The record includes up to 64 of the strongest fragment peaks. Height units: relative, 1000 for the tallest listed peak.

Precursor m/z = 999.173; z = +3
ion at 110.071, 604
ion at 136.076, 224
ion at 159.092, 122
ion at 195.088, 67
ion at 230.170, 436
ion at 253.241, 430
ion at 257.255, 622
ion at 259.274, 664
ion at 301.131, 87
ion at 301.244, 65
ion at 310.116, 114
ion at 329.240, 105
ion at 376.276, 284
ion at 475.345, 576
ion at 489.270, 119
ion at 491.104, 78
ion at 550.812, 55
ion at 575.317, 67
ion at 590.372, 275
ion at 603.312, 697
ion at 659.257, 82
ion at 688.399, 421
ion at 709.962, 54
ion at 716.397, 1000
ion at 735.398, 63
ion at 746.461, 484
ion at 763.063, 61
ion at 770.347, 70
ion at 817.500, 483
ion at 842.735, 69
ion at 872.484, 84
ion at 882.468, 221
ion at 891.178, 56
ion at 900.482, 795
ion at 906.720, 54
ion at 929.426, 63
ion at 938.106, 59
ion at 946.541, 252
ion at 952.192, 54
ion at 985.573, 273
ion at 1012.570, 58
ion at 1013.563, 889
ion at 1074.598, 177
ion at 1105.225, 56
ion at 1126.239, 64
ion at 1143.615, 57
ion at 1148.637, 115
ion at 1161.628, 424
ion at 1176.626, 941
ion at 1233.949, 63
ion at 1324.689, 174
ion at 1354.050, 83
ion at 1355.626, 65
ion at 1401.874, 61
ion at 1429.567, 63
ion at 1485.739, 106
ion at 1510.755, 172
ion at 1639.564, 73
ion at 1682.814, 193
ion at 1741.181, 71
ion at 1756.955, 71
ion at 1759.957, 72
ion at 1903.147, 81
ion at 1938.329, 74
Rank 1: (+229.16)-VC(+57.02)NIPSIYHGDWYSQEAGVDVK(+229.16)
Assignment confidence: 0.99
Chemical formula: C129[13C]8H205N31[15N]2O40S
Calculated monoisotopic mass: 2994.4951 Da
Explained intensity: 75%
Bonds covered: 18 of 21
Neutral mass: 2994.497 Da
Cleavage: one end was not made by the enzyme
Residues the ladder does not order: P5-S6, G10-D11, G18-V19
Explained peaks:
immonium H 110.071
immonium Y 136.076
immonium W 159.092
HG internal 195.088
cleaved tag 230.170
YH internal 301.131
a1 301.244
HGD internal 310.116
b1 329.240
y1 376.276
y2 475.345
b2 489.270
a3 575.317
y3 590.372
b3 603.312
a4 688.399
b4 716.397
y5 746.461
y6 817.500
a6 872.484
b6-H2O 882.468
b6 900.482
y7 946.541
a7 985.573
b7 1013.563
y8 1074.598
y9-H2O 1143.615
a8 1148.637
y9 1161.628
b8 1176.626
y10 1324.689
b11 1485.739
y13 1682.814

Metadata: The sample is from Mytilus galloprovincialis. Recorded for this sample: run type: fraction series; material: gills; mixed conditions: control, solvent control (acetone) and TDCPP 10 µg/L at 7 and 28 days; extract: high pH reversed-phase peptide fraction; fraction: fraction 7. The digesting enzyme was trypsin. Spectra from LTQ Orbitrap Elite.